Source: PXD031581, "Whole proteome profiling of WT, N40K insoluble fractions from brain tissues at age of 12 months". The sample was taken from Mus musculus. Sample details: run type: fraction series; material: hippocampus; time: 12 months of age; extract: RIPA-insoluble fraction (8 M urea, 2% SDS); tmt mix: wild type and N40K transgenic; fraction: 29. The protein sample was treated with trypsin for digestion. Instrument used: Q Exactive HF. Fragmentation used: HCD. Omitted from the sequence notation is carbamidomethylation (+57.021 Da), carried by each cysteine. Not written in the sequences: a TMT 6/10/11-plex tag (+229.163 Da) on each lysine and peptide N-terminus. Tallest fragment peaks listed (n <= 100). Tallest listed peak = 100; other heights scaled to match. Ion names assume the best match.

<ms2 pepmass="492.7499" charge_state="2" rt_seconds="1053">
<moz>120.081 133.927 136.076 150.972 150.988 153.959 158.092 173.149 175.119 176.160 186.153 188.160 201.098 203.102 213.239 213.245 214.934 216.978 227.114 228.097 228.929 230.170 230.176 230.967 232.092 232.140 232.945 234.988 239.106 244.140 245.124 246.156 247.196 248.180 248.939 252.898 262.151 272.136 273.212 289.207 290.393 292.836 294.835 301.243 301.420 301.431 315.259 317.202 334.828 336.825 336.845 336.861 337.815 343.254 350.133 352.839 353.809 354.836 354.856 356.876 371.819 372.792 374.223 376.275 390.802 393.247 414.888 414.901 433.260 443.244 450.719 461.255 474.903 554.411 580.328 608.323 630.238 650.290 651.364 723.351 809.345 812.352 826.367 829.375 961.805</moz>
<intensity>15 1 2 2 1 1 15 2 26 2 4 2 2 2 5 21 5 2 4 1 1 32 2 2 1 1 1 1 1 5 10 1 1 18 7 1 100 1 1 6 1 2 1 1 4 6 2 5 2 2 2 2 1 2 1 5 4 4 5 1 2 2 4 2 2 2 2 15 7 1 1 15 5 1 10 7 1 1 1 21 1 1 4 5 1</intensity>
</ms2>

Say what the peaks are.
Imm-F 120.081, y1-NH3 158.092, y1 175.119, intact tag 230.170, y2-H2O 244.140, y2-NH3 245.124, y2 262.151, a1 289.207, b1 317.202, int(SFD) 350.133, b2 374.223, a3 433.260, b3-H2O 443.244, b3 461.255, a4 580.328, b4 608.323, y6-H2O 650.290, b5 723.351

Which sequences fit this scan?
SGSFDSR
How sure: confident, 98%

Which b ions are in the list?
b1, b2, b3, b4 and b5.

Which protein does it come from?
Zinc finger CCCH domain-containing protein 13 (Zc3h13, E9Q784), residues 1355 to 1361.

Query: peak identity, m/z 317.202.
The signal at m/z 317.202 is annotated b1: the first residue (S), charge 1+.

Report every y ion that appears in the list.
y1 and y2.